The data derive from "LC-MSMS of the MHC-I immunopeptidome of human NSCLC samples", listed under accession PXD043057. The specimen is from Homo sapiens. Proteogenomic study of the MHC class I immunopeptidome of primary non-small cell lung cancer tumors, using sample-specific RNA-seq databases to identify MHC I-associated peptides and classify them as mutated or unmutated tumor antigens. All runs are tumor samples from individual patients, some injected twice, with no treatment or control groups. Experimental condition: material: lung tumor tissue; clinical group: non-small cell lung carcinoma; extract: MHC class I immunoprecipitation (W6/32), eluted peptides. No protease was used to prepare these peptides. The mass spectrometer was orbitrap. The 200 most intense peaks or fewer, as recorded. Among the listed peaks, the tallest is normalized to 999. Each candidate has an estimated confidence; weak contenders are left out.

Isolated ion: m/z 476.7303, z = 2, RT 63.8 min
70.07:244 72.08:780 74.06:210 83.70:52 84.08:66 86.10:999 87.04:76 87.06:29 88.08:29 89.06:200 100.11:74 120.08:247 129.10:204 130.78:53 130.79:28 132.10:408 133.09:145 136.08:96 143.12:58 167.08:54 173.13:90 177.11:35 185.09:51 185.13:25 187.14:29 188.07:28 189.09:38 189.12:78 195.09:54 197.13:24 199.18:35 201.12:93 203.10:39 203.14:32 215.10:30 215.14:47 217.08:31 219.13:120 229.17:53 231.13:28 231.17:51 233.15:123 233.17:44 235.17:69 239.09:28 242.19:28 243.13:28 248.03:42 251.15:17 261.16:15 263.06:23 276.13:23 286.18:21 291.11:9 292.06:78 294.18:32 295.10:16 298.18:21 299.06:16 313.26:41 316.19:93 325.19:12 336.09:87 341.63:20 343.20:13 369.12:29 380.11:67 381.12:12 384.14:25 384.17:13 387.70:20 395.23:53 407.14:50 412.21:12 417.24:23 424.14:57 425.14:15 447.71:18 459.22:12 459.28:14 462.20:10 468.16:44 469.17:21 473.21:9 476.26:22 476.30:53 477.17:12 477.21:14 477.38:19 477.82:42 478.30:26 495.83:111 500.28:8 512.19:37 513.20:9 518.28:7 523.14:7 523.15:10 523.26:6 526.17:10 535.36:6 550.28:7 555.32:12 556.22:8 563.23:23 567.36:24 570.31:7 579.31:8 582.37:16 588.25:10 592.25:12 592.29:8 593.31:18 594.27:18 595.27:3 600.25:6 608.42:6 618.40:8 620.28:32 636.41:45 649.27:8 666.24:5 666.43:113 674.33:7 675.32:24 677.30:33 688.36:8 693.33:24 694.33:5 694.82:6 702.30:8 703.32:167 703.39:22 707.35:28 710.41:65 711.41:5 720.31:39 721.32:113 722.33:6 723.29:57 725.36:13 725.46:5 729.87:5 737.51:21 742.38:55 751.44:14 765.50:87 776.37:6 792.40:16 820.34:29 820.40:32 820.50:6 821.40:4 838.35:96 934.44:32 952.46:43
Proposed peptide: GHSYFGATL [80%]; something else [20%]
Observed mass: 951.446 Da
Assignments: 86.10 is immonium L/I, 132.10 is y1+, 120.08 is immonium F, 74.06 is immonium T, 233.15 is y2+, 136.08 is immonium Y, 195.09 is b2+, 215.14 is y2-H2O+, 720.31 is b7+, 276.13 is internal FGA, 286.18 is y3-H2O+, 343.20 is y4-H2O+, 592.25 is b5+, 649.27 is b6+, 702.30 is b7-H2O+